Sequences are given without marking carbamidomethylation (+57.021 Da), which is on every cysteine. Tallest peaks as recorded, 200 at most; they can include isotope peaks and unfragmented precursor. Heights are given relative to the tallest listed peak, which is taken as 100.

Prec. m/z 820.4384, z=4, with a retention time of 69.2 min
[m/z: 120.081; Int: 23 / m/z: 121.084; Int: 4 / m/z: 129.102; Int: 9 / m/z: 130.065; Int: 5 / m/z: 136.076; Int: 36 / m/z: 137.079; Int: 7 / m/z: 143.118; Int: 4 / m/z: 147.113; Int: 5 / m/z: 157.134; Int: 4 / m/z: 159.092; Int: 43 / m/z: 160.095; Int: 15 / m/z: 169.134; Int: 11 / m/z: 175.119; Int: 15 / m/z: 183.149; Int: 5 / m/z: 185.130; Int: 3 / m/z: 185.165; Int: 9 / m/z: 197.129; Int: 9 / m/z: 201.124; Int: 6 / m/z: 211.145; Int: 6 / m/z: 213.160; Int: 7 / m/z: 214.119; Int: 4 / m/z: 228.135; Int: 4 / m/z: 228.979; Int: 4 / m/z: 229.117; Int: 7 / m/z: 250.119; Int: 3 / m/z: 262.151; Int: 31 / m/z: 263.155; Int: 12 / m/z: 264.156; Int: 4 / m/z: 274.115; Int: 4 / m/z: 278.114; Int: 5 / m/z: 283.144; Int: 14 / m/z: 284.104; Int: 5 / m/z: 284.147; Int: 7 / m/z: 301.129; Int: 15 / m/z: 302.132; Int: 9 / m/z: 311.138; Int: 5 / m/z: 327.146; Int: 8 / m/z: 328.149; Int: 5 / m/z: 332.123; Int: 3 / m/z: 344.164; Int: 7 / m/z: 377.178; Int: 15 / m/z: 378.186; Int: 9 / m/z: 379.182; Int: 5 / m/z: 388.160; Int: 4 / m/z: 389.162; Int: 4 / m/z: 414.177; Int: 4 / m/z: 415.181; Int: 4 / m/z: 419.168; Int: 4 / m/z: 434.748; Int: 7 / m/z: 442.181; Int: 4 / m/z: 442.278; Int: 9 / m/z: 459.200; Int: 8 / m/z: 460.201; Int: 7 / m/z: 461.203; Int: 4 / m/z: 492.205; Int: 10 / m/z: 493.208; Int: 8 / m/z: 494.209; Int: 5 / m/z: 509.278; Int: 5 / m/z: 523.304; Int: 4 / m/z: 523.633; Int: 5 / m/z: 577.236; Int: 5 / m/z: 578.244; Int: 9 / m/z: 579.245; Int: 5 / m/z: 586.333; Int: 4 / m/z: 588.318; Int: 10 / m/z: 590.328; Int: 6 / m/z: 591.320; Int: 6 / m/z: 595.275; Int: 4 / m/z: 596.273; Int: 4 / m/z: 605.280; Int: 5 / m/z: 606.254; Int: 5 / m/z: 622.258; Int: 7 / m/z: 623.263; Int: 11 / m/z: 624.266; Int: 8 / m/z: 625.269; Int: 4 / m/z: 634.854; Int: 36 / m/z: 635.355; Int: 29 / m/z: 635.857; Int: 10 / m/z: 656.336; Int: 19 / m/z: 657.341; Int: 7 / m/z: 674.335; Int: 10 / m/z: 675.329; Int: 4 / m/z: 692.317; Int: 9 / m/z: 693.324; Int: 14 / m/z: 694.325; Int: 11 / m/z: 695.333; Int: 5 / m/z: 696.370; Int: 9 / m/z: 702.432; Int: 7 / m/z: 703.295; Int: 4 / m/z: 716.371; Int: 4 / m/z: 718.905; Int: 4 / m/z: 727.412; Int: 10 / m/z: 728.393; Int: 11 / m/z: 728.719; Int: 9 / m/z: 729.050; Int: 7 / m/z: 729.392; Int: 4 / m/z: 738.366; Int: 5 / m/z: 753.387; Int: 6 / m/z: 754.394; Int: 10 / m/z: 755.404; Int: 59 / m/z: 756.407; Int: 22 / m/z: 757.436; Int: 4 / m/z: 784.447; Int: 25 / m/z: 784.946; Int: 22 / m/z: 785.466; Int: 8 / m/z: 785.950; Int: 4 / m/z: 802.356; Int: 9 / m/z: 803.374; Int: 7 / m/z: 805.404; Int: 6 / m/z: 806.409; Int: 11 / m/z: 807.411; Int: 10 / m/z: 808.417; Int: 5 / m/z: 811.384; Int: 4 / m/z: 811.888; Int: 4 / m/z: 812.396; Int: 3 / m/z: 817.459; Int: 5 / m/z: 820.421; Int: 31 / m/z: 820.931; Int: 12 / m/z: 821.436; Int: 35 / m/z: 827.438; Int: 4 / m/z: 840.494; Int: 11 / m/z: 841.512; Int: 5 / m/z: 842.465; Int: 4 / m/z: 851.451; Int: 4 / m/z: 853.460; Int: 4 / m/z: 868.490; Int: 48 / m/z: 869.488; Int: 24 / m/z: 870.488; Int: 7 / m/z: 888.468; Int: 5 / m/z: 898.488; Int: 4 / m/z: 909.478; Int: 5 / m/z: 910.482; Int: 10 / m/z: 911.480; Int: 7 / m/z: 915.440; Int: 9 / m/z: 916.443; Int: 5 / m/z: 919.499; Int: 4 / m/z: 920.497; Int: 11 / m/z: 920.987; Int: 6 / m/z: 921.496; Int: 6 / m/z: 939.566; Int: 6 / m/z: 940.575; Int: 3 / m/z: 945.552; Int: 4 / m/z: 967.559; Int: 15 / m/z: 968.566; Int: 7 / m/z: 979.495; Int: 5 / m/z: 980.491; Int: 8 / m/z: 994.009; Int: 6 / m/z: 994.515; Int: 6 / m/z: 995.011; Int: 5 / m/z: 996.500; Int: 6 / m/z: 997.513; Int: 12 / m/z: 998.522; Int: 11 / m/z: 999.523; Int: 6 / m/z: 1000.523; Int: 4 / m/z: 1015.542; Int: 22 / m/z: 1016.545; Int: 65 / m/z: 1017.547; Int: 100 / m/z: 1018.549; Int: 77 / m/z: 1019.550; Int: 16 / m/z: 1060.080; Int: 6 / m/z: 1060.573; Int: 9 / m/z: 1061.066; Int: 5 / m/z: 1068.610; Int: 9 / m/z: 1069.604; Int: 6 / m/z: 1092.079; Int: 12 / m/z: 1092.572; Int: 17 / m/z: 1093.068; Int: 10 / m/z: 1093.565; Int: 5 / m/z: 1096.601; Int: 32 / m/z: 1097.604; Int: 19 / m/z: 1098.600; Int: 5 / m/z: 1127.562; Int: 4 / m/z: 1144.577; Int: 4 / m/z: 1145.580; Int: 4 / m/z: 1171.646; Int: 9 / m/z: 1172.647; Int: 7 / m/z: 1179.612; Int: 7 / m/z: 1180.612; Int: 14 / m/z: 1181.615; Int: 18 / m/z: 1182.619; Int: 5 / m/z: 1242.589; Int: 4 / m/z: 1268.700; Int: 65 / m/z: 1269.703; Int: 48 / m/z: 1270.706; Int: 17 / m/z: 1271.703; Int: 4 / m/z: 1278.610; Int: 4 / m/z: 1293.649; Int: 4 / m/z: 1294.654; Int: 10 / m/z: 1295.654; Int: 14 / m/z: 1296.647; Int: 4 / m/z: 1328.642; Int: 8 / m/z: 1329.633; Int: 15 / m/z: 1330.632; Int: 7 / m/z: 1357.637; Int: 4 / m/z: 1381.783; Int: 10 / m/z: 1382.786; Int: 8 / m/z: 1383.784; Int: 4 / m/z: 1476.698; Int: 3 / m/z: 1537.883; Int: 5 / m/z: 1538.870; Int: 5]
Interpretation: REEIAGVIVEPVM[Oxidation]GNMGVIPPEKDFLPGLR
Reliability: 85%
Other contenders: REEIAGVIVEPVMGNM[Oxidation]GVIPPEKDFLPGLR - 15%
Explained intensity: 36%; Backbone bonds with an ion: 16 of 29; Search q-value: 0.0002; Precursor neutral mass: 3277.724 Da; Order taken from the database: R1-G6, P11-V12, G14-M16, G17-V18, P21-E22, F25-L26, P27-L29
Marked peaks for the first candidate: 120.08 -> imm. F, 121.08 -> imm. F M+1, 175.12 -> y1, 228.14 -> int AGV, 344.16 -> int PVM[Oxidation], 434.75 -> b8(2+), 442.28 -> y4, 586.33 -> y10(2+), 588.32 -> b11-18(2+), 634.85 -> y11(2+), 635.36 -> y11(2+) M+1, 635.86 -> y11(2+) M+2, 656.34 -> b6, 657.34 -> b6 M+1, 702.43 -> y6, 727.41 -> a7, 728.39 -> y20(3+), 755.40 -> b7, 756.41 -> b7 M+1, 817.46 -> y7, 840.49 -> a8, 868.49 -> b8, 869.49 -> b8 M+1, 870.49 -> b8 M+2, 920.50 -> y17(2+), 939.57 -> a9, 940.58 -> a9 M+1, 945.55 -> y8, 967.56 -> b9, 968.57 -> b9 M+1, 994.01 -> y18(2+), 994.52 -> y18(2+) M+1, 995.01 -> y18(2+) M+2, 997.51 -> b19-17(2+), 1060.08 -> y20-64(2+), 1060.57 -> y20-64(2+) M+1, 1061.07 -> y20-64(2+) M+2, 1068.61 -> a10, 1069.60 -> a10 M+1, 1092.08 -> y20(2+), 1092.57 -> y20(2+) M+1, 1093.07 -> y20(2+) M+2, 1093.57 -> y20(2+) M+3, 1096.60 -> b10, 1097.60 -> b10 M+1, 1098.60 -> b10 M+2, 1171.65 -> y10, 1172.65 -> y10 M+1, 1268.70 -> y11, 1269.70 -> y11 M+1, 1270.71 -> y11 M+2, 1271.70 -> y11 M+3, 1381.78 -> y12, 1382.79 -> y12 M+1, 1383.78 -> y12 M+2, 1537.88 -> y14

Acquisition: Conditions of this sample: organism: Metallosphaera javensis; material: whole cells; treatment: none (host monoculture). The proteins underwent trypsin digestion. Fragmentation by HCD; spectra measured on Orbitrap Exploris 480.